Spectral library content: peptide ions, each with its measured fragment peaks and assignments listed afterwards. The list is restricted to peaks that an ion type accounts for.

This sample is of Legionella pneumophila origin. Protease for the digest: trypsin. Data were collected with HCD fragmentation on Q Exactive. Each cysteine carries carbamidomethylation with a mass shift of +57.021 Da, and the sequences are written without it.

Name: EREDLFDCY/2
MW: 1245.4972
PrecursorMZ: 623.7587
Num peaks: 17
120.081 706 imm(F)
133.043 474 imm(C(cam))
136.076 762 imm(Y)
182.081 511 y1
286.151 60 b2
324.101 123 y2-H2O
342.112 411 y2
423.133 56 internal FDC
512.210 105 b4-H2O
530.221 367 b4
643.305 425 b5
762.379 194 a6
772.364 104 b6-H2O
790.374 432 b6
887.390 156 b7-H2O
905.401 999 b7
1065.432 144 b8
Conf.: 0.99

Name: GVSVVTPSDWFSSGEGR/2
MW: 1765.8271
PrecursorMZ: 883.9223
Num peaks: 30
120.081 155 imm(F)
129.102 169 a2
157.097 134 b2
159.092 185 imm(W)
159.113 85 internal VS-CO
173.129 51 internal VT-CO
187.108 98 internal VS
201.123 143 internal VT
226.119 220 b3-H2O
232.141 64 y2
244.093 51 internal GEG
244.129 195 b3
286.176 61 internal VSV
315.203 84 a4
325.187 580 b4-H2O
343.198 227 b4
385.245 51 internal VSVV
414.271 64 a5
442.266 55 b5
525.303 74 b6-H2O
543.313 61 b6
592.270 93 y6
612.768 60 y11++
613.270 61 y11++ M+1
739.336 95 y7
925.416 164 y8
1127.476 71 y10
1224.529 999 y11
1325.578 450 y12
1424.647 220 y13
Conf.: 0.99

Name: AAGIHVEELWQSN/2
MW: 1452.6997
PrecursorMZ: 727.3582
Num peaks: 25
101.071 236 imm(Q)
102.055 59 imm(E)
110.072 117 imm(H)
133.061 494 y1
143.118 97 internal GI-CO
159.092 828 imm(W)
171.113 80 internal GI
198.087 65 internal QS-H2O
200.103 75 b3
202.082 64 y2-H2O
203.066 362 y2-NH3
216.098 108 internal QS
220.093 721 y2
315.145 210 internal WQ
330.140 189 y3-H2O
331.125 100 y3-NH3
348.151 155 y3
450.246 162 b5
549.315 221 b6
678.357 150 b7
807.400 421 b8
892.490 150 a9
920.484 999 b9
1106.564 299 b10
1234.622 185 b11
Conf.: 0.99